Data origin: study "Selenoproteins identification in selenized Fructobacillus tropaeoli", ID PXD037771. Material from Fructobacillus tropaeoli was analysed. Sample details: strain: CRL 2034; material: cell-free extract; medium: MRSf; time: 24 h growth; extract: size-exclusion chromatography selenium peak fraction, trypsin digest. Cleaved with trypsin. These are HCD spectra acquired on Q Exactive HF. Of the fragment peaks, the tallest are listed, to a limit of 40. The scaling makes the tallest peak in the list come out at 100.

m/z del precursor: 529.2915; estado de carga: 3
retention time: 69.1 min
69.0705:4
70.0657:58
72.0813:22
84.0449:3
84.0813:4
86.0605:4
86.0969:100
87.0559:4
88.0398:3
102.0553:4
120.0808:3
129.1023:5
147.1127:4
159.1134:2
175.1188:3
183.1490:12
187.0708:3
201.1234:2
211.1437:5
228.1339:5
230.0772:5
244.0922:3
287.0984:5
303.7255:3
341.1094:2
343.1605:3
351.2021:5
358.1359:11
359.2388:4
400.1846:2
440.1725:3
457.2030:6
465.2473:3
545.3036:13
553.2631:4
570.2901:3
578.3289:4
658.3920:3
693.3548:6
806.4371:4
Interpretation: NDGAVLPILDLNGFK
Assignment confidence: almost certain, 99%
Formula: C72H116N18O22 | Explained intensity: 86% | Bonds covered: 11 of 14 | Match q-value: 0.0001 | Residues whose order the peaks leave open: N1-D2, P7-I8, G13-F14
Peak labels:
Imm-L/I	86.0969
Imm-P	70.0657
Imm-V	72.0813
internal-LP-CO	183.1490
b4	358.1359
y6	693.3548
b5	457.2030
b3	287.0984
internal-LN	228.1339
y1-H2O	129.1023
internal-LP	211.1437
b2	230.0772
y3	351.2021
y5	578.3289
y7	806.4371
y1	147.1127
a1	87.0559
b6-NH3	553.2631
Imm-K-NH3	84.0813
Imm-D	88.0398
internal-DGA	244.0922
y4	465.2473
internal-DLN	343.1605
Imm-F	120.0808
b6	570.2901
b5-NH3	440.1725
b4-NH3	341.1094
internal-DLNG	400.1846